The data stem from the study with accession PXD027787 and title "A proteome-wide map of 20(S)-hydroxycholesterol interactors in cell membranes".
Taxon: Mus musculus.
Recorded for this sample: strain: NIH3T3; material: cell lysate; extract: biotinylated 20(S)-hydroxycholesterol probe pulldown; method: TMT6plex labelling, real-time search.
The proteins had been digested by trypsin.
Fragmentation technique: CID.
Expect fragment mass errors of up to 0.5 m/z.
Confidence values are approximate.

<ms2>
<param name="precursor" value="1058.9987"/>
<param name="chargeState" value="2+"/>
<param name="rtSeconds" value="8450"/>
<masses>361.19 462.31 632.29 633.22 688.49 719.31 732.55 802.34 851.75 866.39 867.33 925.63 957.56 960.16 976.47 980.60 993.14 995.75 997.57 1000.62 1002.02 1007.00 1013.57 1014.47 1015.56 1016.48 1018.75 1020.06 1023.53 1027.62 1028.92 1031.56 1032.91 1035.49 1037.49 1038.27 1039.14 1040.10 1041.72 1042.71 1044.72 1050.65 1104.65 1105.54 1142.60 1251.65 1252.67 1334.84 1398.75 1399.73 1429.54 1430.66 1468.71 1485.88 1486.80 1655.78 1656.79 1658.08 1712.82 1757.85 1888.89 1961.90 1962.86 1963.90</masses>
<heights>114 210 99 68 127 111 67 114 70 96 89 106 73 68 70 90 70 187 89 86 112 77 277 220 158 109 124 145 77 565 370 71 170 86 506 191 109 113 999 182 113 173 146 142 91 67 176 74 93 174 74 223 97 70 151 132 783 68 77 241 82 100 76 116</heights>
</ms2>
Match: [TMT6plex]-MTPESSLEFFSPEAC[Carbamidomethyl]R (secure, 99%)
Formula: C89[13C]4H142N21[15N]O30S2 | Calculated mass: 2115.9808 Da | Precursor mass error: +1.0 ppm | Matched intensity: 19% | Bonds covered: 8 of 15 | Protein match: Scavenger receptor class B member 1 (Scarb1, Q61009) | Protein positions: 266-281 | Protein's organism: Mus musculus | Measured neutral mass: 2115.983 Da
Annotated peaks:
ion	m/z
y8+	1013.57
y8+ M+1	1014.47
b2+	462.31
b8+	1104.65
y14+	1655.78
b4+	688.49
b1+	361.19
y6+	719.31
y5+	632.29
y7+	866.39
b10+	1398.75
y9+	1142.60
b7-H2O+	957.56
b11+	1485.88
b9+	1251.65